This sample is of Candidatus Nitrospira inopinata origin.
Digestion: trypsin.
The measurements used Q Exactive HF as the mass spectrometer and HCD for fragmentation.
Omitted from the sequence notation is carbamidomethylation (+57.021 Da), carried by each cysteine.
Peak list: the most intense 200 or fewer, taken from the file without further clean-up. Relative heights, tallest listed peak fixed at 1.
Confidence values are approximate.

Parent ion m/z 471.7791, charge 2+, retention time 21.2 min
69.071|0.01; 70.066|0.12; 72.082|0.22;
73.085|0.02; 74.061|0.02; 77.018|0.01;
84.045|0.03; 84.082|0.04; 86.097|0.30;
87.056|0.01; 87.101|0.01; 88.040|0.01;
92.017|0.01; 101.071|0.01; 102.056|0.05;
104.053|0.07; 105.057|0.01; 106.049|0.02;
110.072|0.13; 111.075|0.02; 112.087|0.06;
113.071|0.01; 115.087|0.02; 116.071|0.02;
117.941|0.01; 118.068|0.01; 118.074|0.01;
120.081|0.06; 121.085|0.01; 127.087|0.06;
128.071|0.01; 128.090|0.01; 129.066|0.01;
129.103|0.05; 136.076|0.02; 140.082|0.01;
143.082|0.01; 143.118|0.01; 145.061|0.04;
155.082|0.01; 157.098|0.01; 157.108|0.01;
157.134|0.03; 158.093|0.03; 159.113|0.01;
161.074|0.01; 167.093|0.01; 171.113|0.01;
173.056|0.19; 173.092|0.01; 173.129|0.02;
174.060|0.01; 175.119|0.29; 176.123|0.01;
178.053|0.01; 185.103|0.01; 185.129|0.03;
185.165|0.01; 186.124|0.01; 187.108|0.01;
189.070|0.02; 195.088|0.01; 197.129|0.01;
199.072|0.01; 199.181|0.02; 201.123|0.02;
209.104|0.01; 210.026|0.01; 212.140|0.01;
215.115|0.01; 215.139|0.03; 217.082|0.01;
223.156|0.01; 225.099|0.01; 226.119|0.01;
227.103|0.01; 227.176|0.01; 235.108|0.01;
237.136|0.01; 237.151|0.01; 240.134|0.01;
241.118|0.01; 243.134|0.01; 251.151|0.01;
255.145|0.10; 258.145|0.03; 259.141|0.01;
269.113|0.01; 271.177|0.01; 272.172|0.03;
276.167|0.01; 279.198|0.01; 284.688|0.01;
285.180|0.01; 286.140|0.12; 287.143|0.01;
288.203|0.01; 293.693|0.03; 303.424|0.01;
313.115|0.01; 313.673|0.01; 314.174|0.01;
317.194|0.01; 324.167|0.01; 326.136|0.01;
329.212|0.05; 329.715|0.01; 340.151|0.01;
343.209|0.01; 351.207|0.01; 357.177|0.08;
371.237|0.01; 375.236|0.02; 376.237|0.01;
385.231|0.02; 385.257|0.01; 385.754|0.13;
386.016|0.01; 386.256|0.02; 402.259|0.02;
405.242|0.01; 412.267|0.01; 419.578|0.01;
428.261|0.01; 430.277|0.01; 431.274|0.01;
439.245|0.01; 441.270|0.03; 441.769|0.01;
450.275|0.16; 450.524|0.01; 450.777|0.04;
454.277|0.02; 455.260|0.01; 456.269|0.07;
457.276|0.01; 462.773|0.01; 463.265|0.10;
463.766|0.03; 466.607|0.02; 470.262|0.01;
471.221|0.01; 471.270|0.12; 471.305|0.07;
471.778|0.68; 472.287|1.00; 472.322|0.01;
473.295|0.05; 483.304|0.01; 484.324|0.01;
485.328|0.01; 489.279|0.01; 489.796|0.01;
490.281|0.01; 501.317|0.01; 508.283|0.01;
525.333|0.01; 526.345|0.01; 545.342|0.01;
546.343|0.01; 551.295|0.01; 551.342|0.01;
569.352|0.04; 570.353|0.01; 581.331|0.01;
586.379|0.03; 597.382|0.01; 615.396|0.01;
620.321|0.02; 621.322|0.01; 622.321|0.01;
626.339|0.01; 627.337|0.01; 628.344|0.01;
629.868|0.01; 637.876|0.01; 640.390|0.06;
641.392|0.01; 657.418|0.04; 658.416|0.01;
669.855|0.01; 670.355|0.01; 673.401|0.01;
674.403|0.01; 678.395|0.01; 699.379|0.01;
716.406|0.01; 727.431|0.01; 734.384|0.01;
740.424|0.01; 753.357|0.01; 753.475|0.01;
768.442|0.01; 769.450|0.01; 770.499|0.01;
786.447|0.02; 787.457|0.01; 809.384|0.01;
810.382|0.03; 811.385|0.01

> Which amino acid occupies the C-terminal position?
The residue is arginine (R).

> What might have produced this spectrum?
(carb)-EIAIAARR [90%]

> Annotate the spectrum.
immonium E-H2O = 84.045, immonium L/I = 86.097, immonium L/I M+1 = 87.101, immonium E = 102.056, immonium R-NH3 = 112.087, int. AA-CO = 115.087, int. AA = 143.082, a1 = 145.061, y1-H2O = 157.108, int. IA-CO = 157.134, y1-NH3 = 158.093, b1 = 173.056, b1 M+1 = 174.060, y1 = 175.119, y1 M+1 = 176.123, int. IA = 185.129, y4++ = 237.151, a2 = 258.145, y5-NH3++ = 285.180, b2 = 286.140, b2 M+1 = 287.143, y5++ = 293.693, y6++ = 329.212, y6++ M+1 = 329.715, b3 = 357.177, y3-NH3 = 385.231, y7++ = 385.754, y7++ M+1 = 386.256, y3 = 402.259, int. IAAR = 412.267, y4-NH3 = 456.269, y4-NH3 M+1 = 457.276, precursor-H2O++ = 462.773, precursor-NH3++ = 463.265, precursor-NH3++ M+1 = 463.766, precursor++ = 471.778, y5-NH3 = 569.352, y5-NH3 M+1 = 570.353, y5 = 586.379, y6-NH3 = 640.390, y6-NH3 M+1 = 641.392, y6 = 657.418, y6 M+1 = 658.416, y7-NH3 = 753.475, b7 = 768.442, b7 M+1 = 769.450, y7 = 770.499

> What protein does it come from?
Putative Outer membrane efflux protein (NITINOP_0562, A0A0S4KV70), residues 244 to 251.

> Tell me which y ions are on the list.
y1, y3, y4, y5, y6 and y7.

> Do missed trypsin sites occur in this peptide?
Cleavage was missed after R7, for a total of 1.

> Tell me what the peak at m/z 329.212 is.
The ion at m/z 329.212 is y6++, corresponding to the last 6 residues (AIAARR), charge 2+.